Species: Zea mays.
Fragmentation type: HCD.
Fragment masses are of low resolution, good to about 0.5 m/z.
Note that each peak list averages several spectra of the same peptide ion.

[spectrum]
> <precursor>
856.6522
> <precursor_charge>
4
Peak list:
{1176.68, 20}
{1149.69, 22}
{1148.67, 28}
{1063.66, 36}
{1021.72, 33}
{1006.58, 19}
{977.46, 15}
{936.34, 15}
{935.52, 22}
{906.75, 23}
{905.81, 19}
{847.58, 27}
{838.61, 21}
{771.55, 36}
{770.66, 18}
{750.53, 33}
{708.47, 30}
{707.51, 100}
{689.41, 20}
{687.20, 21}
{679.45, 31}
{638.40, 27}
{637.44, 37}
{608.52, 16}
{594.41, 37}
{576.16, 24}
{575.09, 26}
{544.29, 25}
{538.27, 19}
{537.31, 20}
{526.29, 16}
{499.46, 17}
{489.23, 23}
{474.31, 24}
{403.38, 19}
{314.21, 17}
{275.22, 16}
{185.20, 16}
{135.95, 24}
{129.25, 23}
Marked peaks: 275.22 = y3 +GAK, 403.38 = y4 +Q, 474.31 = y5 +A, 637.44 = y6 +Y, 750.53 = y7 +I, 935.52 = y9 +GQ, 1006.58 = y10 +A, 1063.66 = y11 +G, 1176.68 = y12 +L, 906.75 = y27+++, 537.31 = b6, 594.41 = b7 +G, 707.51 = b8 +L, 689.41 = b8-H2O, 679.45 = a8, 708.47 = b8 13C, 936.34 = y9 13C
Possible identities: {"AHGTAVGLPTDDDMGNSEVGHN(+0.98)ALGAGQIYAQGAK": "50%", "AHGTAVGLPTDDDMGN(+0.98)SEVGHNALGAGQIYAQGAK": "35%"}
These differ only in where the modification sits.